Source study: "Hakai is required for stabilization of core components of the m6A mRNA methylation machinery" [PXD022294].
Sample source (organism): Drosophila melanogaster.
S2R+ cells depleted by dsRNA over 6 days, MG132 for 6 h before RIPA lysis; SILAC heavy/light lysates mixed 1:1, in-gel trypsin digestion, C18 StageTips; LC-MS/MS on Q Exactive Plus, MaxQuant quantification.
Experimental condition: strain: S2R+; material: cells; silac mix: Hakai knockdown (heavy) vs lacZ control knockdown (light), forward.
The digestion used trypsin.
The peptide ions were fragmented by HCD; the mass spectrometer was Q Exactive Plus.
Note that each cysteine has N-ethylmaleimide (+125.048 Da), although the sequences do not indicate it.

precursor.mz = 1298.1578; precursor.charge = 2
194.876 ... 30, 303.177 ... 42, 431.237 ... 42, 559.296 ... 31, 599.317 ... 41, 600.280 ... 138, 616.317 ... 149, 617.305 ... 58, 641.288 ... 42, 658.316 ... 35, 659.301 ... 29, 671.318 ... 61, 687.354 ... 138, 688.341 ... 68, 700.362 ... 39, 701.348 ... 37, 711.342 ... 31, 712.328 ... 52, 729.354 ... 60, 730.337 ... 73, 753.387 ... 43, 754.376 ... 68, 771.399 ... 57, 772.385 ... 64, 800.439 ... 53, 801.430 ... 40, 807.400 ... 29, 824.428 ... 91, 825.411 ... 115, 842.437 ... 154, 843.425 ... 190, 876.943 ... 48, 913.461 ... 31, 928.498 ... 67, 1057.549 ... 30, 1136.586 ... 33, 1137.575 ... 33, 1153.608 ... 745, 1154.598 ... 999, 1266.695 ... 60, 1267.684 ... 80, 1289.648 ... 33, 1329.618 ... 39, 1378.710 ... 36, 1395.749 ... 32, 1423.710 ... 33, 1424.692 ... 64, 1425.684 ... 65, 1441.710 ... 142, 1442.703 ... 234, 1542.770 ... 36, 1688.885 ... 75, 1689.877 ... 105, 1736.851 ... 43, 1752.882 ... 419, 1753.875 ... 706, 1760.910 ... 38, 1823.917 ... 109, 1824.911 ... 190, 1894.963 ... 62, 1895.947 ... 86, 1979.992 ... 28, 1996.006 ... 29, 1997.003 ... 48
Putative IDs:
1. AITGQQTAAPNM[Oxidation]Q[Deamidated]IPGAQIAGGAQQR | 0.40
2. AITGQQTAAPNM[Oxidation]QIPGAQ[Deamidated]IAGGAQQR | 0.20
These differ only in where the modification sits.
Observed mass: 2594.301 Da
Ion assignments (first sequence):
- y2, 303.177
- y3, 431.237
- y5, 559.296
- y6, 616.317
- y7, 687.354
- y8, 800.439
- y9, 928.498
- y12, 1153.608
- y13, 1266.695
- y14, 1395.749
- y15, 1542.770
- y17, 1753.875
- y18, 1824.911
- y19, 1895.947
- y20, 1997.003
- b6, 599.317
- b7, 700.362
- b8, 771.399
- b9, 842.437
- b13, 1329.618
- b14, 1442.703
- b20, 1979.992
- y12-NH3, 1136.586
- y14-NH3, 1378.710
- y17-CH4SO, 1689.877
- y17-NH3, 1736.851
- y18-CH4SO, 1760.910
- b8-H2O, 753.387
- b8-NH3, 754.376
- b9-H2O, 824.428
- b9-NH3, 825.411
- b14-H2O, 1424.692
- b14-NH3, 1425.684
- parent-NH3++, 1289.648